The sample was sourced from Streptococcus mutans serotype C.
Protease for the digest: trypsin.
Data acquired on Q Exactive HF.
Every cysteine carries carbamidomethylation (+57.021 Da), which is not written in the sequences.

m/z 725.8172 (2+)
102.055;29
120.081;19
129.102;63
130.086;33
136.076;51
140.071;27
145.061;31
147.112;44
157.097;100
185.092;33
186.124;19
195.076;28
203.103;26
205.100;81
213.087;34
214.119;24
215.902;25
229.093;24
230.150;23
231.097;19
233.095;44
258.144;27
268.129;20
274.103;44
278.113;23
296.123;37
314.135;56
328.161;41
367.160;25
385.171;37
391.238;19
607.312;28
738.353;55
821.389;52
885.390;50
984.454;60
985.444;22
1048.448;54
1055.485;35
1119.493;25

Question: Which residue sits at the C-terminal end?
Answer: Lysine, symbol K.

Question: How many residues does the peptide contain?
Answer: A total of 12 residues.

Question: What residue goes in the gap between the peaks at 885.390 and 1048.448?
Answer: The gap comes to 163.058. The residue that fits is tyrosine (Y), residue mass 163.063.

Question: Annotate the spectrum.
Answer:
ion	m/z
y1 +K	147.11
y3 +ML	391.24
y5 +TD	607.31
y6 +M	738.35
y7 +M[Oxidation]	885.39
y8 +Y	1048.45
y9 +A	1119.49
b2 +ET	231.10
y1-H2O	129.10
y1-NH3	130.09
y7-CH4SO	821.39
y8-CH4SO	984.45
y9-CH4SO	1055.49
b2-H2O	213.09
b3-H2O	314.14
b4-H2O	385.17
a1	102.06
a2	203.10
immonium Y	136.08

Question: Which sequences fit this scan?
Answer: ETTAYM[Oxidation]MTDMLK [95%]

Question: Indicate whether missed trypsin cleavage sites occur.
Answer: It has none.

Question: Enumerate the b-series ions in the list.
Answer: b2.

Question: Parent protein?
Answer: Penicillin-binding protein PBP1A (pbp1a, A0AAX1K0V0), residues 555 to 566.